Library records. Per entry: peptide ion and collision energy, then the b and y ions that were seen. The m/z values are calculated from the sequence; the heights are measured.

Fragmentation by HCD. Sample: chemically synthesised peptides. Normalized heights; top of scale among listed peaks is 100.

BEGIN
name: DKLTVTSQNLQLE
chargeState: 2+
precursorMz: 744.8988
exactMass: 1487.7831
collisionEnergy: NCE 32
261.145 : 100 (y2)
148.060 : 58 (y1)
557.329 : 25 (b5)
244.129 : 21 (b2)
987.511 : 21 (b9)
458.261 : 18 (b4)
357.213 : 17 (b3)
389.203 : 12 (y3)
494.259 : 12 (b9++)
1100.595 : 12 (b10)
1228.653 : 11 (b11)
550.801 : 10 (b10++)
658.377 : 9 (b6)
873.468 : 8 (b8)
744.389 : 5 (y6)
745.409 : 4 (b7)
502.287 : 2 (y4)
437.237 : 1 (b8++)
671.372 : 1 (b12++)
614.830 : 1 (b11++)
616.330 : 1 (y5)
329.692 : 1 (b6++)
932.468 : 1 (y8)
831.421 : 1 (y7)
1341.737 : 1 (b12)
END

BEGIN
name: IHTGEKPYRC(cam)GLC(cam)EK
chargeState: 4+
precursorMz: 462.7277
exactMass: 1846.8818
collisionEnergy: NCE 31
591.773 : 100 (y9++)
533.254 : 41 (y13+++)
578.940 : 36 (y14+++)
251.150 : 28 (b2)
394.851 : 26 (y9+++)
543.247 : 17 (y8++)
147.113 : 11 (y1)
748.853 : 8 (y12++)
538.262 : 8 (b5)
655.821 : 7 (y10++)
799.377 : 7 (y13++)
499.571 : 7 (y12+++)
436.186 : 5 (y3)
352.198 : 4 (b3)
650.317 : 3 (b11++)
461.715 : 3 (y7++)
720.342 : 3 (y11++)
1182.539 : 2 (y9)
276.155 : 2 (y2)
766.322 : 2 (y6)
567.933 : 2 (b14+++)
549.270 : 2 (y4)
437.550 : 2 (y10+++)
606.292 : 2 (y5)
409.219 : 2 (b4)
524.919 : 1 (b13+++)
666.357 : 1 (b6)
1085.487 : 1 (y8)
922.423 : 1 (y7)
433.880 : 1 (b11+++)
706.859 : 1 (b12++)
480.564 : 1 (y11+++)
621.806 : 1 (b10++)
383.665 : 1 (y6++)
END

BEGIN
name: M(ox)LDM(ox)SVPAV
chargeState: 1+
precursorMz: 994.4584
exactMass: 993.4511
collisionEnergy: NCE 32
376.154 : 100 (b3)
523.189 : 75 (b4)
261.127 : 58 (b2)
610.221 : 37 (b5)
286.176 : 31 (y3)
709.290 : 17 (b6)
385.245 : 6 (y4)
END

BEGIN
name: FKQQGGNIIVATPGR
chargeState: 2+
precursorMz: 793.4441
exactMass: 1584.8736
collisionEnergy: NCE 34
1054.600 : 100 (y11)
329.193 : 70 (y3)
1182.659 : 65 (y12)
600.346 : 63 (y6)
713.430 : 59 (y7)
501.278 : 51 (y5)
276.171 : 47 (b2)
404.229 : 47 (b3)
430.241 : 42 (y4)
1310.718 : 41 (y13)
997.579 : 24 (y10)
175.119 : 20 (y1)
826.515 : 18 (y8)
719.910 : 18 (y14++)
940.557 : 12 (y9)
873.458 : 11 (b8)
655.862 : 6 (y13++)
END

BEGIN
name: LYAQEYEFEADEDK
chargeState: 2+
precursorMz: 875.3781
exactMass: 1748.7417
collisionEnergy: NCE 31
277.155 : 100 (b2)
577.246 : 61 (y5)
1145.463 : 58 (y9)
853.357 : 55 (y7)
1274.506 : 40 (y10)
506.209 : 39 (y4)
982.400 : 39 (y8)
706.289 : 36 (y6)
1473.602 : 34 (y12)
262.140 : 25 (y2)
391.182 : 21 (y3)
348.192 : 20 (b3)
147.113 : 12 (y1)
1402.564 : 11 (y11)
605.293 : 5 (b5)
476.250 : 5 (b4)
1636.665 : 2 (y13)
END